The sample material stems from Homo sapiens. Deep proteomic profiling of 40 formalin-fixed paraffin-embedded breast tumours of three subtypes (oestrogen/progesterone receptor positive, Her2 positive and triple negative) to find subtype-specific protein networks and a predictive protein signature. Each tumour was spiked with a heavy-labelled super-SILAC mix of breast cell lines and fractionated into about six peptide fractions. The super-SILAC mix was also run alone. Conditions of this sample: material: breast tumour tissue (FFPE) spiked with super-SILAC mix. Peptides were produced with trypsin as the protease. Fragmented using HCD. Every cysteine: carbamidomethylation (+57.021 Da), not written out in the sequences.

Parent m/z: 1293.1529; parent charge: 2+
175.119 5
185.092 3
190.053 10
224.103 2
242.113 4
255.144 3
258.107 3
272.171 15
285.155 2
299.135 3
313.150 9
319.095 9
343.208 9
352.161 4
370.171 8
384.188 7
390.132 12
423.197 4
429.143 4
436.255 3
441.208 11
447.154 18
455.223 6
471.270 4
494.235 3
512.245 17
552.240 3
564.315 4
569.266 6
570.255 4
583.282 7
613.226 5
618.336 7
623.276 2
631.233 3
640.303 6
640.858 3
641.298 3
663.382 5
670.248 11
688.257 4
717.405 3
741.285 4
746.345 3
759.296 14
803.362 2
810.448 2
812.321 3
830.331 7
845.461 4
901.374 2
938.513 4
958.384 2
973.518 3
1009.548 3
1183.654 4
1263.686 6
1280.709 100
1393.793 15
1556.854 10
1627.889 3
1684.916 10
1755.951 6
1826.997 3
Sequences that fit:
  [Acetyl]-M[Oxidation]EAGPSGAAAGAYLPPLQQVFQAPR: very high, 99%
PTMs: acetylation on the N-terminus and oxidation on M1
Precursor error: +6.5 ppm
Organism: Homo sapiens
Measured neutral mass: 2584.291 Da
Peak identities:
y1	175.12
internal PS	185.09
b1	190.05
internal GPS-H2O	224.10
internal GPS	242.11
y2-NH3	255.14
internal EAG	258.11
y2	272.17
internal GPSG	299.14
internal AGPS	313.15
b2	319.10
y3	343.21
internal PSGAA	384.19
b3	390.13
b4-H2O	429.14
internal PPLQ	436.26
b4	447.15
internal PSGAAA	455.22
y4	471.27
internal PPLQQ	564.32
b6-H2O	613.23
y5	618.34
b6	631.23
internal PPLQQV	663.38
b7-H2O	670.25
b7	688.26
y6	717.41
b8-H2O	741.29
b8	759.30
b9-H2O	812.32
b9	830.33
y7	845.46
b10	901.37
b11	958.38
y8	973.52
y10	1183.65
y11-NH3	1263.69
y11	1280.71
y12	1393.79
y13	1556.85
y14	1627.89
y15	1684.92
y16	1755.95
y17	1827.00